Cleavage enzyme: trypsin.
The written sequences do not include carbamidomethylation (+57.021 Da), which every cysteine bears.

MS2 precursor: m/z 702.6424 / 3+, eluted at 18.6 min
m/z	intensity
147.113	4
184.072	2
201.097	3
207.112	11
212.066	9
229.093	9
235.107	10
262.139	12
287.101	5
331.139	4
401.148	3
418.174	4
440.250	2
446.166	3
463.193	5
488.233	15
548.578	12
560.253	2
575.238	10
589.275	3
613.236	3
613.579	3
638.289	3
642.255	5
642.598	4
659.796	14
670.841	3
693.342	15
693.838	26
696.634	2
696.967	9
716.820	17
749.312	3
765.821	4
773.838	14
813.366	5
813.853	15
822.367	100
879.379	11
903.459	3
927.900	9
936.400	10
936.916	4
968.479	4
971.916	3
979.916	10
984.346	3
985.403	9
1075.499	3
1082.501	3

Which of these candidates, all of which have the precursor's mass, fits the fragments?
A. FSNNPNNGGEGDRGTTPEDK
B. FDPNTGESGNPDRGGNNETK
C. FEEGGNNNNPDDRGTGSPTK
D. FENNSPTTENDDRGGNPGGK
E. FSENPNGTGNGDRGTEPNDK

The answer is A. b and y ions that find a matching peak: 16 for A, 3 for B, 3 for C, 2 for D and 6 for E.

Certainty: 0.99
Peak annotations:
| m/z | ion |
|---|---|
| 822.367 | y(16)^2 |
| 716.820 | y(14)^2 |
| 813.853 | y(16)-17^2 |
| 488.233 | y(4) |
| 659.796 | y(13)^2 |
| 773.838 | y(15)^2 |
| 262.139 | y(2) |
| 879.379 | y(17)^2 |
| 207.112 | a(2) |
| 936.400 | y(18)^2 |
| 979.916 | y(19)^2 |
| 235.107 | b(2) |
| 696.967 | precursor-17^3 |
| 229.093 | int. NN |
| 927.900 | y(18)-17^2 |
| 463.193 | b(4) |
| 813.366 | y(16)-18^2 |
| 147.113 | y(1) |
| 331.139 | b(3)-18 |
| 1075.499 | y(10) |
| 589.275 | y(5) |
| 446.166 | b(4)-17 |
| 903.459 | y(8) |
| 201.097 | int. NN-28 |
| 560.253 | b(5) |
| 696.634 | precursor-18^3 |